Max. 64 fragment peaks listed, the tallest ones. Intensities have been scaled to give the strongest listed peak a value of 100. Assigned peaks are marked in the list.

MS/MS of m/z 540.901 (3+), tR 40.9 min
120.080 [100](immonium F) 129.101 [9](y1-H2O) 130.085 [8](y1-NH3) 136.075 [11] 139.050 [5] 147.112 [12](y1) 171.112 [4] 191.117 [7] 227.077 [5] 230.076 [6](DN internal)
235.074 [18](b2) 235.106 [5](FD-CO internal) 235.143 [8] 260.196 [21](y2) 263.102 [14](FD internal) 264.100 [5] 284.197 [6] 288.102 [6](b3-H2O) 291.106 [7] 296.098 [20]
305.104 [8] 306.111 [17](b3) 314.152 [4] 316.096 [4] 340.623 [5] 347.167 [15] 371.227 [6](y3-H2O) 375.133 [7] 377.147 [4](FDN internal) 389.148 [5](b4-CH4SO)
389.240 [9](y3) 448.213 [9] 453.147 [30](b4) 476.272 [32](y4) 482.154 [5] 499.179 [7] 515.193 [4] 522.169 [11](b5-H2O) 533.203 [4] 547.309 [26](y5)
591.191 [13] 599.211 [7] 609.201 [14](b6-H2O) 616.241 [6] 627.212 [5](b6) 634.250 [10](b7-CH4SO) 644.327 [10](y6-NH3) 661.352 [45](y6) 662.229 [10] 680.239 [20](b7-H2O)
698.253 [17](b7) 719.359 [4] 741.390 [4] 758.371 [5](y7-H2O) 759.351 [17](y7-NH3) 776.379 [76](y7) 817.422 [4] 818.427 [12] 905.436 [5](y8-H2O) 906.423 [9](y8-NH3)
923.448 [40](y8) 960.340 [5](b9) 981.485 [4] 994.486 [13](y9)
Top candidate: M(+15.99)SAM(+15.99)SSAFDNASELK, probability 0.99
Modifications: oxidation on M1 and oxidation on M4; Chemical formula: C65H105N17O27S2; Theoretical neutral mass: 1619.6807 Da; Backbone bonds with an ion: 12 of 14; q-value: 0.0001; Neutral mass: 1619.681 Da

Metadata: Derived from Lathyrus oleraceus. Conditions of this sample: material: chloroplast membrane fraction; extract: sucrose gradient membrane fraction, in-gel tryptic digest. Enzyme: trypsin. Instrument of acquisition: Orbitrap Eclipse.